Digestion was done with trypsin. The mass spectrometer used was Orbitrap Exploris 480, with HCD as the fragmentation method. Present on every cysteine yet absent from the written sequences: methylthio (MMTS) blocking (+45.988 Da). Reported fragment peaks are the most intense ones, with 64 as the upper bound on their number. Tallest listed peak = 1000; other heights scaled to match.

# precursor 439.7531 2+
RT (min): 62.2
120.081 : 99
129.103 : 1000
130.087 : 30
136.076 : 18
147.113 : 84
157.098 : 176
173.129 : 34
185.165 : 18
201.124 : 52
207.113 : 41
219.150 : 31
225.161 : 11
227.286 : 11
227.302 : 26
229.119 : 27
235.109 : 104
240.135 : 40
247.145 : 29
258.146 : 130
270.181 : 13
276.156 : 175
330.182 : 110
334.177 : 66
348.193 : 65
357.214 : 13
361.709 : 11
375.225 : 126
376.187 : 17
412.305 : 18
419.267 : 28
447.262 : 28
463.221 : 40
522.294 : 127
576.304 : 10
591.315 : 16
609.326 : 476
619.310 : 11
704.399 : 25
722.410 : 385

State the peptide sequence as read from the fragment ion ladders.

The precursor appears at m/z 439.7531 with charge 2+; its neutral mass is 877.492 Da.

y series, read from the C-terminus, starting from water plus a proton (19.018):
y1 147.113: +128.095 = K
y2 276.156: +129.043 = E
y3 375.225: +99.069 = V
y4 522.294: +147.069 = F
y5 609.326: +87.032 = S
y6 722.410: +113.084 = L/I
MH+ minus the last y ion: 156.09 = tentatively R, or G + V, order unknown

b fragments, read from the N-terminus, starting with one proton (1.007):
b? 157.098: +156.091 = tentatively R, or G + V, order unknown
b? 270.181: +113.083 = L/I
b? 357.214: +87.033 = S

The steps fix (156.091 Da)LSFVEK, where a mass stands for residues that they leave open. L is written for L/I.

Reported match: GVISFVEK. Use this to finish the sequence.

The gap of 156.091 is GV, calculated 156.090.
Peptide mass: 877.491 Da (calculated).

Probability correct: 0.99
Peak labels:
120.08: imm F
129.10: a2
130.09: y1-17
147.11: y1
157.10: b2
173.13: internal IS-28
201.12: internal IS
207.11: internal SF-28
219.15: internal FV-28
229.12: internal VE
235.11: internal SF
247.15: internal FV
258.15: y2-18
270.18: b3
276.16: y2
330.18: internal ISF-18
334.18: internal SFV
348.19: internal ISF
357.21: b4
361.71: y6^2+
375.23: y3
376.19: internal FVE
447.26: internal VISF
463.22: internal SFVE
522.29: y4
591.32: y5-18
609.33: y5
704.40: y6-18
722.41: y6